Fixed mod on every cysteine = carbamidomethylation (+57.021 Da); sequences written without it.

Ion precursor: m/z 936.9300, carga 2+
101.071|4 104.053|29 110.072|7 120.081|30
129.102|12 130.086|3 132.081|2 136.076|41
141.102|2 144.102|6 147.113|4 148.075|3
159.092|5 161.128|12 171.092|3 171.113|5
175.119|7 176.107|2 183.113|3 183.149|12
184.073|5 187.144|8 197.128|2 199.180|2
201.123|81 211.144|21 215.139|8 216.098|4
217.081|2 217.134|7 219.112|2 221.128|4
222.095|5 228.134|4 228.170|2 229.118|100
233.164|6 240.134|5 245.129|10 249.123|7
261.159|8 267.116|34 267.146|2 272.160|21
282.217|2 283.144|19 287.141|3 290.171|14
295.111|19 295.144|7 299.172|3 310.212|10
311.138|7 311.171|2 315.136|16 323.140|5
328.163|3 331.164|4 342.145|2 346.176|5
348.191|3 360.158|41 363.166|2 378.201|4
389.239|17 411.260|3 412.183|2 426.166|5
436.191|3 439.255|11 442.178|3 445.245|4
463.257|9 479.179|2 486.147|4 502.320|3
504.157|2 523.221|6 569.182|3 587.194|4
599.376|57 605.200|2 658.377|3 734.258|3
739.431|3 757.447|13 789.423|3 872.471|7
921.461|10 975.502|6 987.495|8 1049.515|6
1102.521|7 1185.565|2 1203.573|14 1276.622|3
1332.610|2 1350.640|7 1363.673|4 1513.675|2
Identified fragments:
147.113: y1
290.171: y2
389.239: y3
502.320: y4
599.376: y5
757.447: y7
872.471: y8
987.495: y9
1102.521: y10
1203.573: y11
1350.640: y12
229.118: b2
360.158: b3
523.221: b4
129.102: y1-H2O
130.086: y1-NH3
272.160: y2-H2O
739.431: y7-H2O
1185.565: y11-H2O
342.145: b3-H2O
201.123: a2
183.149: int PL-CO
211.144: int PL
217.081: int TD
221.128: int FT-CO
249.123: int FT
267.116: int MY-CO
283.144: int YF-CO
295.111: int MY
310.212: int PLV
311.138: int YF
411.260: int TPLV
412.183: int YFT
442.178: int MYF
479.179: int FTDD
104.053: imm M
120.081: imm F
136.076: imm Y
Rank 1: DIMYFTDDDGTPLVE[+14.0157]K [90%]
Precursor error: -2.4 ppm | Explained intensity: 70% | Cleavages seen: 13 of 15 | Source protein: 6-phosphogluconate dehydrogenase, decarboxylating (ppm-2, Q7SFZ4) | Position in protein: 239-254 | Neutral mass: 1871.845 Da

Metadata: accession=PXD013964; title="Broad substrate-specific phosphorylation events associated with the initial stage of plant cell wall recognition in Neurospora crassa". Material from Neurospora crassa was analysed. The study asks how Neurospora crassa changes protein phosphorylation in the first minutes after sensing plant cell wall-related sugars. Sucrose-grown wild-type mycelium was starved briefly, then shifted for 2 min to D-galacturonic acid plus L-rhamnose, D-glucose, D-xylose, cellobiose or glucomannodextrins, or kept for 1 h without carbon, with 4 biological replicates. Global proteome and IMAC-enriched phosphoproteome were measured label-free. Sample conditions: strain: FGSC 2489; genotype: wild type; medium: Vogel's salts, pre-grown on 2% sucrose; treatment: glucomannodextrins; dose: 2 mM; time: 2 minute. Digest: trypsin. The experiment used Q Exactive as its mass spectrometer.